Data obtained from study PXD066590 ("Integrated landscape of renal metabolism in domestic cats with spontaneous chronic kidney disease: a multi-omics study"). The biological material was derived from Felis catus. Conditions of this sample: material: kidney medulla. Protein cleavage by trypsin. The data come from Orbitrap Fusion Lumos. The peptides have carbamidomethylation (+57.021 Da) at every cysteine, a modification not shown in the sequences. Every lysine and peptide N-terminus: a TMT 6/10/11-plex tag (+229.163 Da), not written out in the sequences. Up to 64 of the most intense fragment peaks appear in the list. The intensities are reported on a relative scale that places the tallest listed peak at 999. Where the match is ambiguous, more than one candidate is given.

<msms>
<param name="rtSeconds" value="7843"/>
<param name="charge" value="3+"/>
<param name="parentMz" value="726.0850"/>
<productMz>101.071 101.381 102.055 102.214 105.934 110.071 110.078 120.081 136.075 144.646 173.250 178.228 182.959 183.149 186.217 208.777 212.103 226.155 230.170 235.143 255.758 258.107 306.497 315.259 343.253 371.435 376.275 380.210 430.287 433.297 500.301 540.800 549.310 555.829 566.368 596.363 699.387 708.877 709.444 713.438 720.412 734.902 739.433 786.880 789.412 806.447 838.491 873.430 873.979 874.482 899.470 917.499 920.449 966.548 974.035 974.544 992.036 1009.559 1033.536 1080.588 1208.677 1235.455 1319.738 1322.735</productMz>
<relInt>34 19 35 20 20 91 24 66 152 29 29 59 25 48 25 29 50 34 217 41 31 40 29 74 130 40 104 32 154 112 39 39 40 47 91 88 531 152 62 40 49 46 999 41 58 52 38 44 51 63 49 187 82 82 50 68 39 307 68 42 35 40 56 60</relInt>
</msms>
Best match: LSPGDIREIQELYGK 99%
Mods: only the fixed ones | Chemical formula: C92[13C]8H164N22[15N]2O29 | Mass error: +1.2 ppm | Backbone bonds with an ion: 11 of 14 | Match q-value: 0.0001 | Observed mass: 2175.233 Da | Order not fixed by the main ion series: P3-D5, I6-R7
Interpreted peaks:
Q immonium	101.07
E immonium	102.06
Y immonium	136.08
tag ion	230.17
internal QE	258.11
a1+	315.26
b1+	343.25
y1+	376.28
b2+	430.29
y2+	433.30
b8-NH3++	540.80
b8++	549.31
y3+	596.36
b5+	699.39
y4+	709.44
p-NH3+++	720.41
y10++	739.43
y5+	838.49
y13++	873.98
y13++ M+1	874.48
y14++	917.50
y6+	966.55
b8-NH3+	1080.59
y8+	1208.68